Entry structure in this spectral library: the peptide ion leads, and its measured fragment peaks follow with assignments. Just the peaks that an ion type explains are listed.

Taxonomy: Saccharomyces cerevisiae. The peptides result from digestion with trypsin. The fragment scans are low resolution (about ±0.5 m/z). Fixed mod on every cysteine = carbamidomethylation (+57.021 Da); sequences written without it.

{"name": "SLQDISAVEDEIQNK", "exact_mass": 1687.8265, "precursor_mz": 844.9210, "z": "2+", "m_z": [261.2, 301.2, 329.2, 389.3, 426.2, 444.3, 502.2, 529.3, 539.3, 557.3, 558.3, 616.4, 644.4, 645.4, 715.4, 744.9, 746.4, 814.5, 875.5, 974.5, 1132.6, 1133.6], "rel": [1701, 2193, 3137, 7481, 1886, 2992, 2378, 6397, 4510, 6397, 1722, 2008, 3567, 1824, 2234, 1742, 2008, 2378, 2419, 2153, 10000, 7708], "ann": ["y2", "a3", "b3", "y3", "b4-H2O", "b4", "y4", "a5", "b5-H2O", "b5", "b5 13C", "a6", "b6", "b6 13C", "b7", "y13^2", "y6", "b8", "y7", "y8", "y10", "y10 13C"]}
Match probability: 0.99

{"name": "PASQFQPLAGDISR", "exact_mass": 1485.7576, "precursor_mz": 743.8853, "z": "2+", "m_z": [367.2, 375.3, 384.2, 472.3, 490.3, 503.3, 531.3, 547.3, 600.4, 618.4, 631.4, 642.3, 643.2, 659.4, 738.4, 828.5, 829.5, 956.6], "rel": [1060, 2559, 3079, 2165, 1038, 2785, 1117, 2041, 970, 1161, 1579, 2616, 1206, 2627, 947, 10000, 4284, 1015], "ann": ["b4-NH3", "y3", "b4", "y4-H2O", "y4", "a5", "b5", "y5", "y6-H2O", "y6", "a6", "b6-NH3", "b6-NH3 13C", "b6", "b7-H2O", "y8", "y8 13C", "y9"]}
Match probability: 0.99